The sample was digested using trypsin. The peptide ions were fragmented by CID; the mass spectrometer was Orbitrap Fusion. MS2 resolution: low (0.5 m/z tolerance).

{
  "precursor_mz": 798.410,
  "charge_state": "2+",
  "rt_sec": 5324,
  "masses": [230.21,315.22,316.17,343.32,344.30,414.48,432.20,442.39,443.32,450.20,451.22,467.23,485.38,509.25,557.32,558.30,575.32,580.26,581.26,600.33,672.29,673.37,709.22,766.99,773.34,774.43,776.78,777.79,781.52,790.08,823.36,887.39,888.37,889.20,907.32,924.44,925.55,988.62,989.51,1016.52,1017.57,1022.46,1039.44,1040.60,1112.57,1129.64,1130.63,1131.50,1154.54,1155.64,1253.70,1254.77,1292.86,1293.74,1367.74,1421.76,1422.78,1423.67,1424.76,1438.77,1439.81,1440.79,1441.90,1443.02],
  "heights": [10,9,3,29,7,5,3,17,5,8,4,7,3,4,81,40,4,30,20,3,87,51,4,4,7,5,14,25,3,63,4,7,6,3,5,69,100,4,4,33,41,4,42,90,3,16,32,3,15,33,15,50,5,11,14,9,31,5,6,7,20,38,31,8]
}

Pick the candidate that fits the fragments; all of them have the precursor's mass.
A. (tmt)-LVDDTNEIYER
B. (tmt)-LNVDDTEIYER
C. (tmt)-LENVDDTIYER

Choose A, (tmt)-LVDDTNEIYER. Matched b and y ions stand at 18 for A, 12 for B and 8 for C.

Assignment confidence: very high, 99%
Peak annotations: b4 at 672.29, b3 at 557.32, y7 at 924.44, y8 at 1039.44, b3 isotope at 558.30, b7 at 1016.52, y4 at 580.26, b1 at 343.32, b2 at 442.39, b8 at 1129.64, y10 at 1253.70, y9 at 1154.54, a1 at 315.22, b10 at 1421.76, y3-NH3 at 450.20, b6 at 887.39, y3 at 467.23, b5 at 773.34, b9 at 1292.86, b2 isotope at 443.32, y8-NH3 at 1022.46, y5 at 709.22, y6 at 823.36, a7 at 988.62, b8-NH3 at 1112.57